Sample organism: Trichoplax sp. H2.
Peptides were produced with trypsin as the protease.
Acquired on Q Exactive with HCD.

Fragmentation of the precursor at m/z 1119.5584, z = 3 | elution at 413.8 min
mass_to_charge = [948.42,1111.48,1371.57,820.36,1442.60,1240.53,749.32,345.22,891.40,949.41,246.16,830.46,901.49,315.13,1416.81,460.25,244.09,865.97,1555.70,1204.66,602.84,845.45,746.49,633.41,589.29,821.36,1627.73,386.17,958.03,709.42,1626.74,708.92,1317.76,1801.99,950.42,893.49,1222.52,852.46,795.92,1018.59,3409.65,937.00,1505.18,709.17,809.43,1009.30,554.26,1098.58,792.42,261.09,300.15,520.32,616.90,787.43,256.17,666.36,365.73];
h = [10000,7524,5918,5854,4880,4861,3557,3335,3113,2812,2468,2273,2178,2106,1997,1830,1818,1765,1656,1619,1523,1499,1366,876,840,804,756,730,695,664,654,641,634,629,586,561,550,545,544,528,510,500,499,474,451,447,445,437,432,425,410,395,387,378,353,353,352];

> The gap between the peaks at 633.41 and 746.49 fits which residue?
gap=113.08; residue=leucine or isoleucine (L/I); residue mass=113.08

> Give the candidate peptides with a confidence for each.
ILGVHLLGSGAGELVNEAALAMEYGAAC[Carbamidomethyl]EDVAR
Assignment confidence: secure, 99%

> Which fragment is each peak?
int. NE = 244.09, y2 = 246.16, int. AAL = 256.17, int. ME = 261.09, int. GEL = 300.15, int. NEA = 315.13, y3 = 345.22, int. NEAA = 386.17, y4 = 460.25, b5 = 520.32, y5 = 589.29, b13^2+ = 602.84, b6 = 633.41, b15^2+ = 708.92, b15^2+ 13C = 709.42, b7 = 746.49, y6 = 749.32, y7 = 820.36, b17^2+ = 830.46, b18^2+ = 865.97, y8 = 891.40, b19^2+ = 901.49, y9 = 948.42, b20^2+ = 958.03, b11 = 1018.59, y10 = 1111.48, b13 = 1204.66, y11-H2O = 1222.52, y11 = 1240.53, b14 = 1317.76, y12 = 1371.57, b15 = 1416.81, y13 = 1442.60, y14 = 1555.70, y15 = 1626.74, b19 = 1801.99

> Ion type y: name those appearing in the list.
y2, y3, y4, y5, y6, y7, y8, y9, y10, y11, y12, y13, y14 and y15.